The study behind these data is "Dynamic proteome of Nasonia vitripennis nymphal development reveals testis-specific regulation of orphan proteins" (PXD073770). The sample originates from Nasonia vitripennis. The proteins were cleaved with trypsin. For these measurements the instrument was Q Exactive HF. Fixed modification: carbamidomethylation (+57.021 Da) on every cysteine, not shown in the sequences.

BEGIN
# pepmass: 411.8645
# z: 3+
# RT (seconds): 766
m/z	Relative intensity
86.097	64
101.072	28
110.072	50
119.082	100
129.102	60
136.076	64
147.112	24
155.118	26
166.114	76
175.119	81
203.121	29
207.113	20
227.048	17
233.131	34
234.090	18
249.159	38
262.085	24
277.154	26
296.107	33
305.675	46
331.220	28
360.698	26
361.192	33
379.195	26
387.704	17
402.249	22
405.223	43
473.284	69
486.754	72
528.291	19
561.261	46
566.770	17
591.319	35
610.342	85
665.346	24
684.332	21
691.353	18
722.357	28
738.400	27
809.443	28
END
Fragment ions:
101.072	immonium Q
110.072	immonium H
136.076	immonium Y
175.119	y1
234.090	a2
262.085	b2
305.675	y5^2
361.192	y6-17^2
402.249	y3
405.223	y7^2
473.284	y4
486.754	y8^2
566.770	y9^2
610.342	y5
738.400	y6
809.443	y7
Peptide matches:
1) TCYAQHAQVR	99%
PTMs: only the fixed ones
Backbone bonds with an ion: 8 of 9
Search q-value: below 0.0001
Protein's organism: Nasonia vitripennis
Precursor neutral mass: 1232.572 Da
Residues whose order the peaks leave open: Q8-V9